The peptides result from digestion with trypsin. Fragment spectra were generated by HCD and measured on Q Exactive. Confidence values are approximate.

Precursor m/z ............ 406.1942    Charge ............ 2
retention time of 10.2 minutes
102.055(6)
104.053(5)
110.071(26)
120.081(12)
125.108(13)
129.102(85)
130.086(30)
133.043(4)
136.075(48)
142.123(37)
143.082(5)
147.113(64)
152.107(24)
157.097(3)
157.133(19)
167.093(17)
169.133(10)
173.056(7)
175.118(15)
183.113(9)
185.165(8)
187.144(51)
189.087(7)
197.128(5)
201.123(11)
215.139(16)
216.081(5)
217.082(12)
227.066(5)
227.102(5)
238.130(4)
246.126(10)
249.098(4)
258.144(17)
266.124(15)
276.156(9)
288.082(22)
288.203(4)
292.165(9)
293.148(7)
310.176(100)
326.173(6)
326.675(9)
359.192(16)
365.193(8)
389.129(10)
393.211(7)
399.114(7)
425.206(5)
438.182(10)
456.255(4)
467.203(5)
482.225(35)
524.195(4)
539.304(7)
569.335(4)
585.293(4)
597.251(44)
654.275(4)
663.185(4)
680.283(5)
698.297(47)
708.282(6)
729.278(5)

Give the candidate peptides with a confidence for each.
LTDGDYK
Confidence: 99%

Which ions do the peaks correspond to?
310.176 y2; 129.102 y1-H2O; 147.113 y1; 187.144 a2; 136.075 immonium Y; 698.297 y6; 597.251 y5; 482.225 y4; 130.086 y1-NH3; 288.082 internal DGD; 215.139 b2; 217.082 internal TD; 389.129 internal TDGD; 292.165 y2-H2O; 293.148 y2-NH3; 189.087 internal TD-CO; 173.056 internal DG; 680.283 y6-H2O; 425.206 y3; 197.128 b2-H2O

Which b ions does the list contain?
b2.

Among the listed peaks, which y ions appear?
y1, y2, y3, y4, y5 and y6.